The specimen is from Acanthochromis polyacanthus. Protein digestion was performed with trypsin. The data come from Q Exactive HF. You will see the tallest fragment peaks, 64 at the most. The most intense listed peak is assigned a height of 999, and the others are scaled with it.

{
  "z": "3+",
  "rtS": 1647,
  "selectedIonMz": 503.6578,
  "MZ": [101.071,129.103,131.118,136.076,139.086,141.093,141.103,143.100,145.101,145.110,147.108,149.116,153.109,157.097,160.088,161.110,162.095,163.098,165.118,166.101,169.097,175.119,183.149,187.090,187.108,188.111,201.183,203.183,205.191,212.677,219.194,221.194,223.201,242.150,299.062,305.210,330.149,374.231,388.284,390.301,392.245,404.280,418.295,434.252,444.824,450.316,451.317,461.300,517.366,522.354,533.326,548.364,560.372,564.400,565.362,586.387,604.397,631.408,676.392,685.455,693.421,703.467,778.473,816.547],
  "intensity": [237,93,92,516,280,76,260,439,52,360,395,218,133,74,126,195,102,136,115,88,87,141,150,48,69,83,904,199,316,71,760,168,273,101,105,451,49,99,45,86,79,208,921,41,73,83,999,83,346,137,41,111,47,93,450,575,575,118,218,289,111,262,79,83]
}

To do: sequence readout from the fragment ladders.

Precursor record: m/z 503.6578 | charge 3+ | neutral mass 1507.952 Da.

Start at 19.018 (water plus a proton) and follow the y series from the C-terminus:
y1 451.317: +432.299 = K(+304.21)
y2 565.362: +114.045 = N
y3 693.421: +128.059 = Q
Spacing between the final y ion and MH+: 815.54 = a gap, not read here

For the b series, read from the N-terminus and start from a proton (1.007):
b1 418.295: +417.288 = L/I with the terminal +304.21
b2 517.366: +99.071 = V
b3 604.397: +87.031 = S
b4 703.467: +99.070 = V
b5 816.547: +113.080 = L/I
Last b ion to whole peptide (MH+, less water): 674.40 = a gap, not read here

This spectrum was matched to [+304.2054]-LVSVLQNK[+304.2054], which has a computed mass of 1507.955 Da. The masses do not tell L from I, so that choice is not read from the ladders.

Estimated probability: 0.99
Annotated peaks:
ion	m/z
imm(Q)	101.071
intact tag	305.210
a1	390.301
b1	418.295
y1	451.317
b2	517.366
y2	565.362
b3-H2O	586.387
b3	604.397
y3-NH3	676.392
b4-H2O	685.455
y3	693.421
b4	703.467
b5	816.547